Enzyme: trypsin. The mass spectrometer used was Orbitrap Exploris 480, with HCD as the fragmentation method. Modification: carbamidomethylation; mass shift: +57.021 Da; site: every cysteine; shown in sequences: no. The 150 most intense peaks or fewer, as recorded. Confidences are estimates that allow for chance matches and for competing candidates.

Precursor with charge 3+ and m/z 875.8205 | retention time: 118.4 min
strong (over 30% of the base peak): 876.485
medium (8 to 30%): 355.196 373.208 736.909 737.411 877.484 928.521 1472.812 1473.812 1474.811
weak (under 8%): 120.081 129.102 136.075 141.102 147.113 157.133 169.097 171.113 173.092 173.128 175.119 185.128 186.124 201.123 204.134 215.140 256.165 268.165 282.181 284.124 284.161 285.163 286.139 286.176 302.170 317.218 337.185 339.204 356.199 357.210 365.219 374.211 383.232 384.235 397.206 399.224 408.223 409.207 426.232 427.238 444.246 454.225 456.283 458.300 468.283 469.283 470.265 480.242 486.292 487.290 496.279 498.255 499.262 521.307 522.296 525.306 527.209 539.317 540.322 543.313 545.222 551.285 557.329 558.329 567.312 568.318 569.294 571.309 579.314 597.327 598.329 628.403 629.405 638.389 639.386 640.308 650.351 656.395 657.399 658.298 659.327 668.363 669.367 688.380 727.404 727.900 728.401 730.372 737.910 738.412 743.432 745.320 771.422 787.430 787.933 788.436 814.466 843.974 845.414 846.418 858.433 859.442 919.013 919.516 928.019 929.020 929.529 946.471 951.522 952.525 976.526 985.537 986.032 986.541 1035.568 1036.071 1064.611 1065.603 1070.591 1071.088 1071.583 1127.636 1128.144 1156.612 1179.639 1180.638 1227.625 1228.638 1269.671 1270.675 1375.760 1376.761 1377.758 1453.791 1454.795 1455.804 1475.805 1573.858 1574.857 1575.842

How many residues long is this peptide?
26 residues in total.

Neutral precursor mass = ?
By the relation M = (m/z − 1.00728) × 3, M is 2624.440 Da.

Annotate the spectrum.
mz,ion
147.113,y1
204.134,y2
317.218,y3
628.403,y6
743.432,y7
814.466,y8
951.522,y9
1064.611,y10
1179.639,y11
1375.760,y13
688.380,y13^2
1472.812,y14
736.909,y14^2
1573.858,y15
787.430,y15^2
843.974,y16^2
928.019,y18^2
985.537,y19^2
1070.591,y21^2
201.123,b2
302.170,b3
373.208,b4
486.292,b5
557.329,b6
656.395,b7
771.422,b8
129.102,y1-18
186.124,y2-18
399.224,y8-17^2
1454.795,y14-18
919.013,y18-18^2
976.526,y19-18^2
284.161,b3-18
355.196,b4-18
468.283,b5-18
539.317,b6-18
638.389,b7-18
173.128,a2
458.300,a5
141.102,int(PA-28)
157.133,int(AI-28)
169.097,int(PA)
171.113,int(AV)
173.092,int(TA)
185.128,int(AI)
215.140,int(IT)
256.165,int(AIA)
268.165,int(ITA-18)
282.181,int(PAL)
284.124,int(DPA)
286.139,int(AVD)
286.176,int(ITA)
397.206,int(DPAL)
409.207,int(PPVD)
285.163,b3-18+i
356.199,b4-18+i
374.211,b4+i
469.283,b5-18+i
540.322,b6-18+i
558.329,b6+i
629.405,y6+i
657.399,b7+i
737.411,y14^2+i
737.910,y14^2+2i
738.412,y14^2+3i
787.933,y15^2+i
788.436,y15^2+2i
919.516,y18-18^2+i
928.521,y18^2+i
929.020,y18^2+2i
929.529,y18^2+3i
952.525,y9+i
986.032,y19^2+i
986.541,y19^2+2i
1071.088,y21^2+i
1071.583,y21^2+2i
1180.638,y11+i
1376.761,y13+i
1377.758,y13+2i
1455.804,y14-18+i
1473.812,y14+i
1474.811,y14+2i
1475.805,y14+3i
1574.857,y15+i

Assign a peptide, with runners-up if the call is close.
SITAIAVDPALTPPVDIHADPTLIGK (99%)

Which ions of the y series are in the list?
y1, y2, y3, y6, y7, y8, y9, y10, y11, y13, y14, y15, y16, y18, y19 and y21.